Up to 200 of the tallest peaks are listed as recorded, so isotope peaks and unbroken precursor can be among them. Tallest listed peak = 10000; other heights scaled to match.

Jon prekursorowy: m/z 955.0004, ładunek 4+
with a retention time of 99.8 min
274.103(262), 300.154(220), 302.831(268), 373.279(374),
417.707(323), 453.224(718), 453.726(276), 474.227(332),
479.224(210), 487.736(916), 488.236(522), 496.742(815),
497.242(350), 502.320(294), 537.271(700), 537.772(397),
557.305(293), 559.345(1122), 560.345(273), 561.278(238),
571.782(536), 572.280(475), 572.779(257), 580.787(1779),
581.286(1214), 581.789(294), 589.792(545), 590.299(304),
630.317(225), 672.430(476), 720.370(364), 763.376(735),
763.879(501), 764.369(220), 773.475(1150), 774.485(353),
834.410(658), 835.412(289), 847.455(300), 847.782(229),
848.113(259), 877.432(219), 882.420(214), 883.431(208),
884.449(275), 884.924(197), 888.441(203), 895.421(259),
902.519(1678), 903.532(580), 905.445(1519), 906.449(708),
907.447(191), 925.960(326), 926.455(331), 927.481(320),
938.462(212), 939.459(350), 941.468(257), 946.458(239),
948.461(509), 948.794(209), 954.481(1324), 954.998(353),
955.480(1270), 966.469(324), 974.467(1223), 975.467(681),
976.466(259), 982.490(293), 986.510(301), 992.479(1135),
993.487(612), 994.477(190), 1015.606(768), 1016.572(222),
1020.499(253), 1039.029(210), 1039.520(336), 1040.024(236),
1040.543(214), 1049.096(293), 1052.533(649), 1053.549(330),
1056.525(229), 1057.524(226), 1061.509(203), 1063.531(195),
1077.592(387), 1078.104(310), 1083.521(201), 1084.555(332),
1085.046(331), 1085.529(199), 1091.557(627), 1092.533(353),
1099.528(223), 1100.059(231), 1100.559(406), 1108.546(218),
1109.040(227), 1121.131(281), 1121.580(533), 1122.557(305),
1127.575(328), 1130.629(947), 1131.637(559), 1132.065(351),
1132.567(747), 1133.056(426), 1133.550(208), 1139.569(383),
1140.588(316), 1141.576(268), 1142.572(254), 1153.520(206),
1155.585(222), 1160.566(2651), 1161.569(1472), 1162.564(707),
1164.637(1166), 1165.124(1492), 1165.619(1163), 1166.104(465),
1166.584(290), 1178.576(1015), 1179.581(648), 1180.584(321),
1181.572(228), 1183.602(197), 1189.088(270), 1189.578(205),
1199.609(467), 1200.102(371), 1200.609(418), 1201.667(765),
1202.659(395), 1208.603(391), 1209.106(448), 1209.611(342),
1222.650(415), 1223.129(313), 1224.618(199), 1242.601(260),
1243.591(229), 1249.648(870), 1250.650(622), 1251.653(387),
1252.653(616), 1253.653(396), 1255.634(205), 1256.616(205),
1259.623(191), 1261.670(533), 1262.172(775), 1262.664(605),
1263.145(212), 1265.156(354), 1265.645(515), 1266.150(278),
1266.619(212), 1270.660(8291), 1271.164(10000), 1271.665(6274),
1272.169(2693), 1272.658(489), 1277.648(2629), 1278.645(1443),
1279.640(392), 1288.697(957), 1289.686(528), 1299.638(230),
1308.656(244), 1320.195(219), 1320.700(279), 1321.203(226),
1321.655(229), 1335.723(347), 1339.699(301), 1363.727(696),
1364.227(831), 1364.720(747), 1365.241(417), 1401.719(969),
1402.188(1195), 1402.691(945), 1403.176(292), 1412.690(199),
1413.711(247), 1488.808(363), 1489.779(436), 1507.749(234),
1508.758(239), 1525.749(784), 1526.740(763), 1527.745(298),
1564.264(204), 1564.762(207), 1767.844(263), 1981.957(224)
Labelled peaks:
274.103 int SAD
300.154 int ADI
373.279 y3
417.707 b7^2+
453.224 b8^2+
453.726 b8^2+ M+1
487.736 b9-H2O^2+
488.236 b9-H2O^2+ M+1
496.742 b9^2+
497.242 b9^2+ M+1
502.320 y4
537.271 b10-H2O^2+
537.772 b10-H2O^2+ M+1
557.305 b5
559.345 y5
560.345 y5 M+1
580.787 b11-H2O^2+
581.286 b11-H2O^2+ M+1
581.789 b11-H2O^2+ M+2
589.792 b11^2+
590.299 b11^2+ M+1
630.317 b12-H2O^2+
672.430 y6
720.370 b6
773.475 y7
774.485 y7 M+1
834.410 b7
835.412 b7 M+1
847.455 y24^3+
902.519 y8
905.445 b8
906.449 b8 M+1
907.447 b8 M+2
954.998 p^4+
974.467 b9-H2O
975.467 b9-H2O M+1
976.466 b9-H2O M+2
992.479 b9
993.487 b9 M+1
1015.606 y9
1049.096 y19^2+
1077.592 y20^2+
1091.557 b10
1099.528 b21-H2O^2+
1108.546 b21^2+
1109.040 b21^2+ M+1
1121.131 y21^2+
1130.629 y10
1131.637 y10 M+1
1160.566 b11-H2O
1161.569 b11-H2O M+1
1162.564 b11-H2O M+2
1164.637 y22^2+
1178.576 b11
1179.581 b11 M+1
1180.584 b11 M+2
1199.609 b23-H2O^2+
1200.102 b23-H2O^2+ M+1
1200.609 b23-H2O^2+ M+2
1201.667 y11
1208.603 b23^2+
1209.106 b23^2+ M+1
1209.611 b23^2+ M+2
1249.648 a12
1250.650 a12 M+1
1251.653 a12 M+2
1256.616 b24-NH3^2+
1259.623 b12-H2O
1261.670 y24-H2O^2+
1262.172 y24-H2O^2+ M+1
1262.664 y24-H2O^2+ M+2
1265.156 b24^2+
1270.660 y24^2+
1271.164 y24^2+ M+1
1271.665 y24^2+ M+2
1272.169 y24^2+ M+3
1277.648 b12
1278.645 b12 M+1
1279.640 b12 M+2
1288.697 y12
1299.638 b25-H2O^2+
1308.656 b25^2+
1320.195 y25^2+
1320.700 y25^2+ M+1
1321.203 y25^2+ M+2
1363.727 y26^2+
1364.227 y26^2+ M+1
1364.720 y26^2+ M+2
1401.719 b27^2+
1488.808 y14
1564.264 b30-H2O^2+
1564.762 b30-H2O^2+ M+1
Top hit: ALRTDYNASVSVPDSSGPERILSISADIETIGEILK (almost certain, 99%)
Modified residues: none; Elemental formula: C165H274N44O59; Monoisotopic mass: 3815.9793 Da; Bond coverage: 25 of 35; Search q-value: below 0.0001; Source protein: Heterogeneous nuclear ribonucleoprotein K (Hnrnpk, P61979); Protein positions: 67-102; Taxon: Mus musculus; Stretches of unproven order: A1-D5, P13-D14, P18-I21, I34-K36

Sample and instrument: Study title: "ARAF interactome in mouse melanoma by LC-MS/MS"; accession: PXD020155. The sample was sourced from Mus musculus. Proteolysis: trypsin. Recorded with HCD fragmentation (instrument: Q Exactive HF-X).